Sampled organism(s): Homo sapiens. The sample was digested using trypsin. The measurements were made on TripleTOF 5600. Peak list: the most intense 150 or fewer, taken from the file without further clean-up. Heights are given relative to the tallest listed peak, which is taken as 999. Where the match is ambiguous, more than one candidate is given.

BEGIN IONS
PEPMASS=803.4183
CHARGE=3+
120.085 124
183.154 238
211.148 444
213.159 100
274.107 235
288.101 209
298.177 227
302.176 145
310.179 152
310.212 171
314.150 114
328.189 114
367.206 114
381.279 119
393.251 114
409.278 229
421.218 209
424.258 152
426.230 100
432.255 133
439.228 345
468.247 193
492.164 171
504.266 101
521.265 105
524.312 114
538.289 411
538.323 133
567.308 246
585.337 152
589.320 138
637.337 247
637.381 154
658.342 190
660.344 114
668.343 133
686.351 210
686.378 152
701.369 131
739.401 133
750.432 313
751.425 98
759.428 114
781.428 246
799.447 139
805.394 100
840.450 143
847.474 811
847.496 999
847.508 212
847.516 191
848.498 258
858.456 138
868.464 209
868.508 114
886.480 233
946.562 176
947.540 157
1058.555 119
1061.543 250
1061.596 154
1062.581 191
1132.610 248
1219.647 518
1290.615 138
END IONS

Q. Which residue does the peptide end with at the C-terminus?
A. It is lysine (K).

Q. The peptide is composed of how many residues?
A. The peptide has 23 residues.

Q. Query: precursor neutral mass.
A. Take the m/z, subtract 1.00728, multiply what remains by 3, and you get 2407.233 Da.

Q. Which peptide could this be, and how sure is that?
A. ATPLSSTVTLSMSADVPLVVEYK
Chance of being right: 99%

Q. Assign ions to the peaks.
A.
y(2)	310.179
y(3)	439.228
y(4)	538.289
y(6)	750.432
y(7)	847.496
y(7)(2+)	424.258
y(8)	946.562
y(9)	1061.596
y(10)	1132.610
y(11)	1219.647
b(7)	658.342
b(9)	858.456
b(11)	1058.555
y(4)-NH3	521.265
y(6)-NH3(2+)	367.206
y(20)-NH3(2+)	1061.543
b(8)-H2O	739.401
b(9)-H2O	840.450
int. PLS	298.177
int. VPL	310.212
int. VVE	328.189
int. VPLV	409.278
int. PLVVE	538.323
y(7) 13C	848.498

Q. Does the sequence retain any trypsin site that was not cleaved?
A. No missed cleavages.

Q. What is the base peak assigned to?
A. m/z 847.496 represents y(7), namely the last 7 residues (PLVVEYK), charge 1+.